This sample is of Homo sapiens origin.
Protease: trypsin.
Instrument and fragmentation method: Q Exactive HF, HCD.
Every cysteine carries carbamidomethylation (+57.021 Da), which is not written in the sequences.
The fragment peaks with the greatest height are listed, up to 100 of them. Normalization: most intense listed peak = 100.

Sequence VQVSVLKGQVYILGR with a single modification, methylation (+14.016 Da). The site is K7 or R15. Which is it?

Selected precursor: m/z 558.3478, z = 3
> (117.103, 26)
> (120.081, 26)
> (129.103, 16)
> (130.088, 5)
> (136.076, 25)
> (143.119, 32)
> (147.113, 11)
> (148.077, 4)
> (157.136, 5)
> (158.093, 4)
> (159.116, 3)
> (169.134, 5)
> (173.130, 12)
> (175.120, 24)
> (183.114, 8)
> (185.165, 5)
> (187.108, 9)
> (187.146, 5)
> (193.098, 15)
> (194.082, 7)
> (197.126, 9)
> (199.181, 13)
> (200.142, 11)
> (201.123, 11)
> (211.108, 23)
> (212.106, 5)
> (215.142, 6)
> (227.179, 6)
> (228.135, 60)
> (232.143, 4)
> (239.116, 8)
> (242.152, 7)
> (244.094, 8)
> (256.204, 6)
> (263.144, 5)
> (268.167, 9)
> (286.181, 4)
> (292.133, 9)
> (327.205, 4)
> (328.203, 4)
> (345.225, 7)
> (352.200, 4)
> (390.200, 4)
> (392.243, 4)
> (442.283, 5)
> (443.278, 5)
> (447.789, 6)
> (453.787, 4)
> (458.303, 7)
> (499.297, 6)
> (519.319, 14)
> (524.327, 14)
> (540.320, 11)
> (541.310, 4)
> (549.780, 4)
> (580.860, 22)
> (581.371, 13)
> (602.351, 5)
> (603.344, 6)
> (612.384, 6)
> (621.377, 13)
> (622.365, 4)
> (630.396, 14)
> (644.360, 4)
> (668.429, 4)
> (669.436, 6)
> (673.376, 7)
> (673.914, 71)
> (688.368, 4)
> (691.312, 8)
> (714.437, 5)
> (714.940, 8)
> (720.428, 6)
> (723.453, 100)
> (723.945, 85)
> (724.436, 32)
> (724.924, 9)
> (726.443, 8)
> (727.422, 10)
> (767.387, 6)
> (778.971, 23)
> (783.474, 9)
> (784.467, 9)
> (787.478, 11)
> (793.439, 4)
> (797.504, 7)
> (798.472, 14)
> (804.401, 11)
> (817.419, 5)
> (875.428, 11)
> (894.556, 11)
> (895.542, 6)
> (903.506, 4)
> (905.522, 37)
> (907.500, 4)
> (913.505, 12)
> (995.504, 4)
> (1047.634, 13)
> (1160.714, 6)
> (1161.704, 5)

The modification must be on K7, not on R15, to fit y1 at 175.120, y5 at 621.377 and y8 at 905.522. Modified at K7: VQVSVLK[Methyl]GQVYILGR.

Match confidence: 90%
Fragment matches: 136.076 is immonium Y; 158.093 is y1-NH3; 175.120 is y1; 187.108 is VS internal; 199.181 is IL-CO internal; 200.142 is a2; 211.108 is b2-NH3; 227.179 is IL internal; 228.135 is b2; 232.143 is y2; 256.204 is LK[Methyl] internal; 327.205 is b3; 328.203 is y3-NH3; 345.225 is y3; 458.303 is y4; 524.327 is y9++; 580.860 is y10++; 621.377 is y5; 630.396 is y11++; 673.914 is y12++; 714.437 is y13-H2O++; 714.940 is y13-NH3++; 720.428 is y6; 723.453 is y13++; 778.971 is y14-NH3++; 787.478 is y14++; 905.522 is y8; 1047.634 is y9; 1160.714 is y10